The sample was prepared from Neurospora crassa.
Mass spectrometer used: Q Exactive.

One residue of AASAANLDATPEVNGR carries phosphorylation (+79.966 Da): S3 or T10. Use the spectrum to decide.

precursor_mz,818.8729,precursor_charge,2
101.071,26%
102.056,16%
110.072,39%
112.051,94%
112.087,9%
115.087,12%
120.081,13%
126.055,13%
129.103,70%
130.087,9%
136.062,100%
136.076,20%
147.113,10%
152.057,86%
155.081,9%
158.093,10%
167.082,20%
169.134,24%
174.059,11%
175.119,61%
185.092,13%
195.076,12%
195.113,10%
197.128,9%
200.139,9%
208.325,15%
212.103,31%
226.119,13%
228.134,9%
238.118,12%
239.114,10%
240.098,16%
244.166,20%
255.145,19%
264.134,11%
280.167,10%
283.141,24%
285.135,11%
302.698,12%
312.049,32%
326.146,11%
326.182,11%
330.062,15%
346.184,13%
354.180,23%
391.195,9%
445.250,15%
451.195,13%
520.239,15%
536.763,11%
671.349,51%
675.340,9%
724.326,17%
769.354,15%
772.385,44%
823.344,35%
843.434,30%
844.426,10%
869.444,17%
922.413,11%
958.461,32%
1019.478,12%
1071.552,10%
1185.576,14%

The answer is S3, corresponding to AAS[Phospho]AANLDATPEVNGR. Localization to S3 is in line with y8 at 843.434, y9 at 958.461 and y10 at 1071.552; localization to T10 is not.

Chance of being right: 99%
Peak assignments:
- E immonium, 102.056
- R-NH3 immonium, 112.087
- a2, 115.087
- y1-NH3, 158.093
- y1, 175.119
- b3-H3PO4, 212.103
- b4-H3PO4, 283.141
- y3, 346.184
- b5-H3PO4, 354.180
- y4, 445.250
- y6, 671.349
- y8, 843.434
- y8 isotope, 844.426
- y9, 958.461
- y10, 1071.552